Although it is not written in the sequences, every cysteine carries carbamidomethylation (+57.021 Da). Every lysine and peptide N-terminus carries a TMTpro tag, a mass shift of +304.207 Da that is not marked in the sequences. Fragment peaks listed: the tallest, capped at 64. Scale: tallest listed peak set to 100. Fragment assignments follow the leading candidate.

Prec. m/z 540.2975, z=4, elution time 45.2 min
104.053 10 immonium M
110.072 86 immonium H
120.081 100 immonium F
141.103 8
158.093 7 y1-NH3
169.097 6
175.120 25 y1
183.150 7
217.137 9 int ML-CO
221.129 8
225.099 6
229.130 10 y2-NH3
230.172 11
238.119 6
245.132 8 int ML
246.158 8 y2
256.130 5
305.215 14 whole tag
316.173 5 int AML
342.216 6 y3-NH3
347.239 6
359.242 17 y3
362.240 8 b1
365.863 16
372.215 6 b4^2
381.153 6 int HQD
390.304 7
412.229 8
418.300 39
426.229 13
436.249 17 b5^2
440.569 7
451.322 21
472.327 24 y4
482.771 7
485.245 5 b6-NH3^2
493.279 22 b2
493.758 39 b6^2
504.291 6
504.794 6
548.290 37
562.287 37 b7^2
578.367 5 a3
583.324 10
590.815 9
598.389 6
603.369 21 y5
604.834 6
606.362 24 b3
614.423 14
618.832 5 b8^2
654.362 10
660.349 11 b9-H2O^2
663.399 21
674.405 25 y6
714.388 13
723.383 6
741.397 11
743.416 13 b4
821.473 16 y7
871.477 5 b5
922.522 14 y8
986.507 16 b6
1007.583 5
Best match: GMLHQDHITFAMLLAR (secure)
Elemental formula: C90[13C]7H157N25[15N]2O24S2
Monoisotopic mass: 2157.1512 Da
Matched intensity: 65%
Cleavages seen: 15 of 15
Protein: Cytoplasmic dynein 1 heavy chain 1 (Dync1h1, Q9JHU4)

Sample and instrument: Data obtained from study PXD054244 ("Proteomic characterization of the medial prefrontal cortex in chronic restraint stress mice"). Derived from Mus musculus. Experimental condition: material: medial prefrontal cortex. Proteolysis was carried out with trypsin. The data come from Orbitrap Fusion Lumos.